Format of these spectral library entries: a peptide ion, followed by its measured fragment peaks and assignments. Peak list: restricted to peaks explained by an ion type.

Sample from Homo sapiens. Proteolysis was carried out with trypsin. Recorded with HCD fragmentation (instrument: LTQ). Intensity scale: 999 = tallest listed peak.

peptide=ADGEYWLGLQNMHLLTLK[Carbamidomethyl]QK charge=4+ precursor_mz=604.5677
110.071 318 imm(H)
129.102 187 y1-H2O
136.075 588 imm(Y)
143.117 261 int. LG-CO
147.112 134 y1
159.076 368 a2
159.091 999 imm(W)
171.112 140 int. LG
187.072 579 b2
243.109 125 int. QN
244.092 190 b3
257.161 192 y2-H2O
258.144 216 y2-NH3
275.171 251 y2
299.172 140 int. GLQ
302.097 318 int. DGE
350.137 329 int. GEY
355.125 170 b4-H2O
373.134 287 b4
460.287 349 y3
465.158 125 int. DGEY
573.373 168 y4
641.867 150 y10++
674.418 350 y5
694.279 135 a6
697.384 328 y11-NH3++
705.896 216 y11++
722.271 217 b6
782.437 152 y13-NH3++
787.503 318 y6
790.948 666 y13++
847.490 294 y14++
900.585 339 y7
1037.642 300 y8
1168.685 100 y9
1282.731 122 y10
Confidence in the match: probable